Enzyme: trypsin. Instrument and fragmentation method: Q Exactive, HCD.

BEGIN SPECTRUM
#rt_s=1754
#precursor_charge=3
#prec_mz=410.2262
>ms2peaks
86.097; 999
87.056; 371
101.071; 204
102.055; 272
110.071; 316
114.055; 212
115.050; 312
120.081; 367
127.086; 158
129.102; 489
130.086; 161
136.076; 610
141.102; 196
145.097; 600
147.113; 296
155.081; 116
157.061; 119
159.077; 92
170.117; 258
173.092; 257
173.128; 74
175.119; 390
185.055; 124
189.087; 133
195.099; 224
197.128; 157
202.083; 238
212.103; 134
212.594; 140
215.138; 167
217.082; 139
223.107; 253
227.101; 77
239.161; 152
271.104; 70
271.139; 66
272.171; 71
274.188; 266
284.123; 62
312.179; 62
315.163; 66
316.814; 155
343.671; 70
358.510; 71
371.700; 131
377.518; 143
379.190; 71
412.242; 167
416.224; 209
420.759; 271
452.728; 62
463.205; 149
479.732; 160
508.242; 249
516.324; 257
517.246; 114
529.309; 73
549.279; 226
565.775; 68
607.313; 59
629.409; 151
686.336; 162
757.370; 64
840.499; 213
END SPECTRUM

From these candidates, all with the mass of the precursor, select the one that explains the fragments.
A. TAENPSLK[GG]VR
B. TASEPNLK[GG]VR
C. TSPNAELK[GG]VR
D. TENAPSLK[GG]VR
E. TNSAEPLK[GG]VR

Final answer: B, TASEPNLK[GG]VR. b and y ions matched in the spectrum: 5 for A, 7 for B, 5 for C, 4 for D and 4 for E.

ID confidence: 0.99
Marked peaks: 86.10 Imm-L/I, 145.10 a2+, 175.12 y1+, 87.06 Imm-N, 102.06 Imm-E, 420.76 y6++, 274.19 y2+, 173.09 b2+, 516.32 y3+, 840.50 y6+, 412.24 y6-NH3++, 629.41 y4+, 155.08 b2-H2O+